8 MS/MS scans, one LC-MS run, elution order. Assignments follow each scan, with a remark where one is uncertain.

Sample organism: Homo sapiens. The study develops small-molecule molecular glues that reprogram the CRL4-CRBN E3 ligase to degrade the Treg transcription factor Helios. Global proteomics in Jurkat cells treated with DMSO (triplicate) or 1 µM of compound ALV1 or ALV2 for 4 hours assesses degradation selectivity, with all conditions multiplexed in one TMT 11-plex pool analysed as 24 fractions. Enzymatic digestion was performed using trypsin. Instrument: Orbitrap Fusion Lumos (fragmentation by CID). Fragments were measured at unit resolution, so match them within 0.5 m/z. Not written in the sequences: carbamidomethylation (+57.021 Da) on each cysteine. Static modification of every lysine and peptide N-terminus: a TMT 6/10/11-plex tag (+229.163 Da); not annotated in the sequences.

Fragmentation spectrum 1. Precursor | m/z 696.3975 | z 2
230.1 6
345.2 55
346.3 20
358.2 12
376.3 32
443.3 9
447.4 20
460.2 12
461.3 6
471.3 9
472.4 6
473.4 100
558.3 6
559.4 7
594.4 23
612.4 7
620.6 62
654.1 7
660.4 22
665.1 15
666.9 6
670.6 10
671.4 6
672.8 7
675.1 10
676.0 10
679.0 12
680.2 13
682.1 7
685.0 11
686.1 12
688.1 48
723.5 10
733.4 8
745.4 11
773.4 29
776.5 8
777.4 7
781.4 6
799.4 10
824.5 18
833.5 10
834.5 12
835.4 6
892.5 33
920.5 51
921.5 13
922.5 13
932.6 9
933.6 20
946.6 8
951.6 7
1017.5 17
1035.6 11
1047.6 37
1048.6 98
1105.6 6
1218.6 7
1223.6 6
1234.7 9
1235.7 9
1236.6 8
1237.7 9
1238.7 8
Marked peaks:
345.2  y3
358.2  b1
443.3  a2
460.2  y4
471.3  b2
558.3  b3
559.4  y5
776.5  b5
833.5  b6
834.5  y8
835.4  y8 isotope
921.5  y9
932.6  b7
1017.5  y10-NH3
1047.6  b8
Possible sequences:
* QLSFAGVN[+0.9840]GLR (0.99)
Source protein: Histone-lysine N-methyltransferase 2A (KMT2A, Q03164)
Residues: 3708-3718

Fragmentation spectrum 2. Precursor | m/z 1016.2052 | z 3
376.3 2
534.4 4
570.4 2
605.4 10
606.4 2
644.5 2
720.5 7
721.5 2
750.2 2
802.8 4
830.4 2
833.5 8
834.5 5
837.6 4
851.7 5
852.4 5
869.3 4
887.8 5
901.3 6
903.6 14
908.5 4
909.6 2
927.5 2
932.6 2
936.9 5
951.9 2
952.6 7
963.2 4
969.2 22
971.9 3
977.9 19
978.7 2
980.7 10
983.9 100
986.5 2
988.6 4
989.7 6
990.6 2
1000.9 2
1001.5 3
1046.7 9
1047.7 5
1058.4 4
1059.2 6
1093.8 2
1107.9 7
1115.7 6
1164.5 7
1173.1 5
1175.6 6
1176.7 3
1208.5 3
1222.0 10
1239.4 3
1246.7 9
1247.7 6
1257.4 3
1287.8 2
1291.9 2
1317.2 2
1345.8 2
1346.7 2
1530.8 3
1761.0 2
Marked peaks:
376.3  y1
534.4  y3
570.4  b3
605.4  y4
606.4  y4 isotope
720.5  y5
721.5  y5 isotope
802.8  b14-H3PO4++
833.5  y6
834.5  y6 isotope
837.6  b6-H3PO4
887.8  b16-H3PO4++
908.5  b7-H3PO4
909.6  b7-H3PO4 isotope
932.6  y7
980.7  b18-H3PO4++
983.9  parent-H3PO4+++
989.7  y8
990.6  y8 isotope
1046.7  y9
1175.6  y10
1176.7  y10 isotope
1208.5  b23-H3PO4++
1222.0  b22++
1239.4  y23++
1246.7  y11
1247.7  y11 isotope
1257.4  b23++
1345.8  y12
1346.7  y12 isotope
1530.8  y14
Possible sequences:
* SPRPTS[+79.9663]APAITQGQVAEGGVLDASAK (0.35)
* SPRPTSAPAIT[+79.9663]QGQVAEGGVLDASAK (0.20)
* SPRPT[+79.9663]SAPAITQGQVAEGGVLDASAK (0.15)
* S[+79.9663]PRPTSAPAITQGQVAEGGVLDASAK (0.15)
Source protein: Protein 4.1 (EPB41, P11171)
Residues: 555-580

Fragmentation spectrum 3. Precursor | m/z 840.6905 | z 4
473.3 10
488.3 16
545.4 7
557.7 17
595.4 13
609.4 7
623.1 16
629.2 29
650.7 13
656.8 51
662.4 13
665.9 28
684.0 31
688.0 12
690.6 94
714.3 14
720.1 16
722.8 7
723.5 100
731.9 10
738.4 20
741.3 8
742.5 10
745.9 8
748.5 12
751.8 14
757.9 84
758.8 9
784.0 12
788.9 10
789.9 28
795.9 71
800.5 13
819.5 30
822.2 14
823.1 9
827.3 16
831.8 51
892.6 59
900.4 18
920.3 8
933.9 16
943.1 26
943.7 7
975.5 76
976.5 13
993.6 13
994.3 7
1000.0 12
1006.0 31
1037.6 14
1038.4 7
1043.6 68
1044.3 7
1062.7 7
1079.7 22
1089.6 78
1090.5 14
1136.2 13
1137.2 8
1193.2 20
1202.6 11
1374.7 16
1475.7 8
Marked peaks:
488.3  y9++
545.4  y10++
609.4  b9++
629.2  b16+++
662.4  y6
665.9  b10++
688.0  y13++
723.5  b11++
738.4  y14++
748.5  b5
757.9  b20+++
788.9  y15++
795.9  b21+++
800.5  b13++
892.6  b15++
900.4  b24+++ or y18-H2O++
943.1  b16++
975.5  y9
976.5  y9 isotope
993.6  b17++
1006.0  b27+++
1043.6  b28+++
1062.7  b29+++
1079.7  b19++
1089.6  y10
1090.5  y10 isotope
1136.2  b20++
1193.2  b21++
1202.6  y11
1374.7  y13
1475.7  y14
Possible sequences:
* HRPGAQEVLIDPGALTTN[+0.9840]GINPDTSTEIGR (0.95)
Source protein: Trafficking protein particle complex subunit 9 (TRAPPC9, Q96Q05)
Residues: 284-313

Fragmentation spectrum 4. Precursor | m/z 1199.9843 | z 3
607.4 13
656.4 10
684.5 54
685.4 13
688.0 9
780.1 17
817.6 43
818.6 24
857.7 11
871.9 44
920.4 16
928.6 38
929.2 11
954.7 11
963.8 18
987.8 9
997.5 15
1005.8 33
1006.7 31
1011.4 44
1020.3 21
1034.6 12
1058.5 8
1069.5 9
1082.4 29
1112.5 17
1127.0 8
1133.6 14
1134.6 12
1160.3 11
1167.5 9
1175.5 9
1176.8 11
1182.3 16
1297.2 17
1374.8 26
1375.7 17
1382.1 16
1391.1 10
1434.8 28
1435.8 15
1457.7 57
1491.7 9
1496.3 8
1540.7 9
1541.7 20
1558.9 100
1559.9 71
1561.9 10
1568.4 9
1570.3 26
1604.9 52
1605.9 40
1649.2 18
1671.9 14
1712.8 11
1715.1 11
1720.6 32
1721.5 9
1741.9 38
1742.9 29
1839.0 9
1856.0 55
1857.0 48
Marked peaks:
607.4  y4
656.4  a6
684.5  b6
685.4  b6 isotope
688.0  y12++
780.1  y14++
817.6  y6
818.6  y6 isotope
871.9  b17++
928.6  y17++
954.7  b19-H2O++
963.8  b19++
997.5  y18++
1005.8  y8
1020.3  b20++
1034.6  b10
1082.4  y20++
1112.5  b22++
1133.6  b11
1134.6  b11 isotope
1176.8  y10
1182.3  y22++
1297.2  b26++
1374.8  y12
1375.7  y12 isotope
1391.1  b28++
1434.8  b14
1435.8  b14 isotope
1457.7  y28++
1491.7  b15
1496.3  b30++
1541.7  y30++
1558.9  y14
1559.9  y14 isotope
1570.3  y31++
1604.9  b16
1605.9  b16 isotope
1649.2  y33++
1671.9  y15
1741.9  b17
1742.9  b17 isotope
1839.0  b18 or y17-NH3
1856.0  y17
1857.0  y17 isotope
Possible sequences:
* ASAGPAPGPVVTAEGLHPSLPSPTGNSTPLGSSK picked at isotope +1 (0.90)
* ASAGPAPGPVVTAEGLHPSLPSPTGN[+0.9840]STPLGSSK (0.10)
Source protein: TBC1 domain family member 10B (TBC1D10B, Q4KMP7)
Residues: 686-719

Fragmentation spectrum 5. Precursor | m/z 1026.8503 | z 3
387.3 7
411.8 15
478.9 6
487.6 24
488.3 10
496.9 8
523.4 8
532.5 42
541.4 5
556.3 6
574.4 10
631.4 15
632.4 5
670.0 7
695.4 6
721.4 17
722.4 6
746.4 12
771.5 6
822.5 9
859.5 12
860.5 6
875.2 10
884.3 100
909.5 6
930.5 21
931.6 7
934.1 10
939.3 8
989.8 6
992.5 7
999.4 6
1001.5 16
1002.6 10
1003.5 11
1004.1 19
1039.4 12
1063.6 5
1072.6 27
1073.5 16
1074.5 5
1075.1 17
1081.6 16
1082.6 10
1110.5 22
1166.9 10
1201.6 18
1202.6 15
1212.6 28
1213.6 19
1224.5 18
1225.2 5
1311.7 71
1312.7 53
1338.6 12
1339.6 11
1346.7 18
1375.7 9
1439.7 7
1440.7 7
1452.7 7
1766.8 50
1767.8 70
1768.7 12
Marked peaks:
387.3  y3
411.8  b6++
541.4  b9++
556.3  b4-H2O
574.4  b4
631.4  y5
632.4  y5 isotope
670.0  y12++
721.4  b5
722.4  b5 isotope
746.4  y6
822.5  b6
859.5  y7
860.5  y7 isotope
884.3  y16++
909.5  b7
930.5  y8
931.6  y8 isotope
939.3  b16++
992.5  b8-H2O
1001.5  y9
1002.6  y9 isotope
1003.5  b17++
1039.4  b18++
1063.6  b9-H2O
1072.6  y10
1073.5  y10 isotope
1081.6  b9
1082.6  b9 isotope
1110.5  b20++
1166.9  b21++
1201.6  y11
1202.6  y11 isotope
1212.6  b10
1213.6  b10 isotope
1224.5  b22++
1311.7  b11
1312.7  b11 isotope
1338.6  y12
1339.6  y12 isotope
1439.7  y13
1440.7  y13 isotope
1452.7  b26++
1766.8  y16
Possible sequences:
* VSASFTSTAMVPETTHEAAAIDEDVLR picked at isotope +1 (0.99)
Source protein: RING-type E3 ubiquitin-protein ligase PPIL2 (PPIL2, Q13356)
Residues: 246-272

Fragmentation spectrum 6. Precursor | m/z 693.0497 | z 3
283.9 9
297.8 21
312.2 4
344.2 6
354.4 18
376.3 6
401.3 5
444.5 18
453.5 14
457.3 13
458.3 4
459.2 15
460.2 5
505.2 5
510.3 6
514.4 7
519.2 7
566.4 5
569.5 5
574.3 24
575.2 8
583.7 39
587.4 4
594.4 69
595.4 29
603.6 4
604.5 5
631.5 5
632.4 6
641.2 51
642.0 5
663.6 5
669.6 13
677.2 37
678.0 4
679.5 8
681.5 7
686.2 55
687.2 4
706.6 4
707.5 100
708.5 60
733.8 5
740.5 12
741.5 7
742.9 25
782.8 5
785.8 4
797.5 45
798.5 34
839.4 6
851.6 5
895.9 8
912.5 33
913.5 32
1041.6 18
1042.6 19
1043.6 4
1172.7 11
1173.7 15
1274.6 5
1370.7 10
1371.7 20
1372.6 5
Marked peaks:
297.8  b3++
344.2  b1
354.4  b4++
401.3  y3
444.5  b6-H2O++
453.5  b6++
457.3  b2
458.3  b2 isotope
514.4  y4
566.4  a3
574.3  b8-H2O++
583.7  b8++
594.4  b3
595.4  b3 isotope
641.2  b9++
669.6  b10++
679.5  a4
686.2  y12++
707.5  b4
708.5  b4 isotope
740.5  y6
742.9  y13++
797.5  y7
912.5  y8
1041.6  y9
1172.7  y10
1370.7  y12
Possible sequences:
* NLHIPTMEN[+0.9840]GPELILR (0.99)
Source protein: Branched-chain-amino-acid aminotransferase, mitochondrial (BCAT2, O15382)
Residues: 356-371

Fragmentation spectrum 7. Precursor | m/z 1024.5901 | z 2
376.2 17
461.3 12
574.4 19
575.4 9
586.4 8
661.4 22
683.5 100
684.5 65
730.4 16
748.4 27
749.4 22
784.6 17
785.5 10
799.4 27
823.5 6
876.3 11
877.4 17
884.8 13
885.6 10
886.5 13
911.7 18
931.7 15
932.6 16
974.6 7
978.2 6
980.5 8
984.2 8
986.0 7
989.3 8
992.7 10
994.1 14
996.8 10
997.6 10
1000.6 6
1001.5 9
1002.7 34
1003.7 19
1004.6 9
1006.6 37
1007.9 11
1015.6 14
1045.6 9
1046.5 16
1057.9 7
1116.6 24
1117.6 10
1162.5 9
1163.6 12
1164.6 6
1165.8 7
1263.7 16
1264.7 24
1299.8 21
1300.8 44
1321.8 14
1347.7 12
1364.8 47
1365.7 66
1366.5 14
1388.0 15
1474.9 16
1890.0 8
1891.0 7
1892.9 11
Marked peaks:
376.2  y1
461.3  b2
574.4  b3
575.4  b3 isotope
586.4  y3
661.4  b4
683.5  y4
730.4  b5-H2O
748.4  b5
784.6  y5
785.5  y5 isotope
931.7  y6
932.6  b7
1002.7  y7
1003.7  y7 isotope
1045.6  b8
1116.6  b9
1117.6  b9 isotope
1263.7  b10
1299.8  y10
1364.8  b11
Possible sequences:
* CALSSPSLAFTPPIK picked at isotope +1 (0.99)
Source protein: Nucleoporin NUP35 (NUP35, Q8NFH5)
Residues: 255-269

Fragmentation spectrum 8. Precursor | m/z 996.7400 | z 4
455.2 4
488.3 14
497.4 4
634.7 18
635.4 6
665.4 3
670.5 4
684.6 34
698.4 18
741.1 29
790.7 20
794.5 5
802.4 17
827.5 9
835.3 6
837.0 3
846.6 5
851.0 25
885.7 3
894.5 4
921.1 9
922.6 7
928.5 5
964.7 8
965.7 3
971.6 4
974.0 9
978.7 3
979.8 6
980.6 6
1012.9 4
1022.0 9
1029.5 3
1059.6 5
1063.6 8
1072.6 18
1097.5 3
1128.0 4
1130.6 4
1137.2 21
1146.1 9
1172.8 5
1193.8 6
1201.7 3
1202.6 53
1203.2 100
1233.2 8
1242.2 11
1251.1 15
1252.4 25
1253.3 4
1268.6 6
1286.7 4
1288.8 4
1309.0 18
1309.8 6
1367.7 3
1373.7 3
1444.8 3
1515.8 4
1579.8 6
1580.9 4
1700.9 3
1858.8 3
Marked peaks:
634.7  b4 or b9++
684.6  b10++
698.4  y5
741.1  y19+++ or b11++
790.7  b12++
794.5  b5
802.4  y21+++
835.3  y22+++
894.5  a6
922.6  b6
1202.6  y21++
1252.4  y22++
1268.6  b9
1309.0  y23++
1367.7  b10
1373.7  y11
1579.8  b12
1580.9  b12 isotope
Possible sequences:
* LAGYCQACDVLVPSSDSTSQQLTPYSQVHICLR picked at isotope +1 (0.90)
Source protein: Integrator complex subunit 8 (INTS8, Q75QN2)
Residues: 302-334